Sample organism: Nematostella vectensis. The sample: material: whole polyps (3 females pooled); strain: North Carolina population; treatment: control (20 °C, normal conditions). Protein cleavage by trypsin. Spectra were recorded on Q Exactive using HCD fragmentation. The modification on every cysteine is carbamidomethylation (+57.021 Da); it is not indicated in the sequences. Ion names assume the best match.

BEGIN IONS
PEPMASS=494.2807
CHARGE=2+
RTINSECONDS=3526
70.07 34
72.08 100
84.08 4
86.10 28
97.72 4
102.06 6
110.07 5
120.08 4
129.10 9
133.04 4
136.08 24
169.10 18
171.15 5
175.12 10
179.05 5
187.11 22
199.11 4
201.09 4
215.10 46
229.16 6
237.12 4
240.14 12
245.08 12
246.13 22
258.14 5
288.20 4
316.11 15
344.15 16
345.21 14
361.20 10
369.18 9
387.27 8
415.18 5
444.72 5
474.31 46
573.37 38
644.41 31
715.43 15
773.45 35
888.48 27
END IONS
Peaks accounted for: 72.08 = immonium V | 474.31 = y4 | 215.10 = b2 | 573.37 = y5 | 773.45 = y7 | 644.41 = y6 | 86.10 = immonium L/I | 888.48 = y8 | 187.11 = a2 | 344.15 = b3 | 316.11 = int(DEA) | 245.08 = int(DE) | 240.14 = int(AVS-H2O) | 175.12 = y1 | 387.27 = y3 | 102.06 = immonium E | 415.18 = b4 | 258.14 = int(AVS) | 288.20 = y2 | 201.09 = int(EA)
Likeliest peptide: VDEAVSVLR [0.99]
Modifications: none
Chemical formula: C42H74N12O15
Mass error: +7.3 ppm
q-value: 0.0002